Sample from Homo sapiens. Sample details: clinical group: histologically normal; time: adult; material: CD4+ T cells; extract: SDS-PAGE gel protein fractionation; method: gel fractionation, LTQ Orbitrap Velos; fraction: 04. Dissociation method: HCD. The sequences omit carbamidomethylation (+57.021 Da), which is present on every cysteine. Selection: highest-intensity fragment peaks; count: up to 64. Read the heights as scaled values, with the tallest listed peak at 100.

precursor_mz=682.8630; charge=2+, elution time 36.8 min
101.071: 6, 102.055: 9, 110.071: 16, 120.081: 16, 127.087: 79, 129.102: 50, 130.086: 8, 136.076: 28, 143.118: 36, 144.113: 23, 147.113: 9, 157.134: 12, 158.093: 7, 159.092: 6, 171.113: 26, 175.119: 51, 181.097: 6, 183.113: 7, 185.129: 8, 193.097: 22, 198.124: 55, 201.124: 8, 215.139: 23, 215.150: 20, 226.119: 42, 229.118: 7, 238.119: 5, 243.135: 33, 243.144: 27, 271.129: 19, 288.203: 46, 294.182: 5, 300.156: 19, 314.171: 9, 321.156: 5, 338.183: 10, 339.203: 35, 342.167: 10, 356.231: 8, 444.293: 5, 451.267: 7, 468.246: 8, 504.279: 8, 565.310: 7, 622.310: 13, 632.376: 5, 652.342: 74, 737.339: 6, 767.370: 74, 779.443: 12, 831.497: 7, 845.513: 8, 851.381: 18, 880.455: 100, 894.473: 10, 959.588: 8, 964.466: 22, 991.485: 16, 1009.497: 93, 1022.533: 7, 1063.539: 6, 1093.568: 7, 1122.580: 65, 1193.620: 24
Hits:
1. (+43.01)-KALELDSNLYR	99%
Precursor error: +1.4 ppm
Matched intensity: 59%
Protein's organism: Homo sapiens
Residues the ladder does not order: none
Marked peaks: immonium E at 102.06 | immonium Y at 136.08 | a1 at 144.11 | int. AL-CO at 157.13 | y1-NH3 at 158.09 | y1 at 175.12 | int. AL at 185.13 | int. LD-CO at 201.12 | int. LE-CO at 215.14 | a2 at 215.15 | b2-NH3 at 226.12 | int. LD at 229.12 | int. LE at 243.14 | b2 at 243.14 | int. ALE at 314.17 | y2-NH3 at 321.16 | y2 at 338.18 | b3-NH3 at 339.20 | b3 at 356.23 | y3 at 451.27 | b4-NH3 at 468.25 | y4 at 565.31 | y5 at 652.34 | y6 at 767.37 | y7 at 880.46 | y8-H2O at 991.49 | y8 at 1009.50 | y9 at 1122.58 | y10 at 1193.62